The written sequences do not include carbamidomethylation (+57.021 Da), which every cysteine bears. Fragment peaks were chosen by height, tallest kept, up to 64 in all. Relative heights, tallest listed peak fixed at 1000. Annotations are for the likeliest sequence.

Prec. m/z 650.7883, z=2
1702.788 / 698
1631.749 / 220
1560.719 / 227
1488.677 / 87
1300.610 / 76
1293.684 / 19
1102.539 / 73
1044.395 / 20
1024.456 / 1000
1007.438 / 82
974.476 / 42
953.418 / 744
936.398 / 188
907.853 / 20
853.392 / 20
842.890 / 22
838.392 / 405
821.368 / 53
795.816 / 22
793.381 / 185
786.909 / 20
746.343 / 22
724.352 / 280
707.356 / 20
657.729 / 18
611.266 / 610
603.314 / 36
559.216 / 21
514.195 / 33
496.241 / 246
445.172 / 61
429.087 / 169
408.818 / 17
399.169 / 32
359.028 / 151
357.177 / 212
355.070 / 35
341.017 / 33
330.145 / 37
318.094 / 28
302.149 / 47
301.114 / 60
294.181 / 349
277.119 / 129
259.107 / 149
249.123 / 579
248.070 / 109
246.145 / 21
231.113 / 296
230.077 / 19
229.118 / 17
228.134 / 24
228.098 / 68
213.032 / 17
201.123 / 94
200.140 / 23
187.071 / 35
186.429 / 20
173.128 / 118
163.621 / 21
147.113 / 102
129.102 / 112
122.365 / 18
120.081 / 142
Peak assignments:
m/z 120.081: imm(F)
m/z 129.102: y1-H2O+
m/z 147.113: y1+
m/z 187.071: internal-AD
m/z 200.140: internal-NL-CO
m/z 201.123: internal-LD-CO
m/z 228.134: internal-NL
m/z 229.118: internal-LD
m/z 230.077: internal-DN
m/z 249.123: a2+
m/z 259.107: b2-H2O+
m/z 277.119: b2+
m/z 294.181: y2+
m/z 301.114: internal-ADN
m/z 318.094: internal-DSD
m/z 330.145: b3-H2O+
m/z 445.172: b4-H2O+
m/z 496.241: y4+
m/z 559.216: b5-H2O+
m/z 611.266: y5+
m/z 724.352: y6+
m/z 821.368: y7-NH3+
m/z 838.392: y7+
m/z 936.398: y8-NH3+
m/z 953.418: y8+
m/z 1007.438: y9-NH3+
m/z 1024.456: y9+
Leading candidate: EFADNLDSDFK (confident)
Elemental formula: C57H81N13O22
Theoretical neutral mass: 1299.5619 Da
Cleavages seen: 8 of 10
Stretches of unproven order: E1-F2, S8-D9

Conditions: Digestion was done with trypsin. Instrument for these spectra: Orbitrap Fusion Lumos. Multiply charged fragments may be listed at their singly charged m/z, since the data were charge-deconvoluted.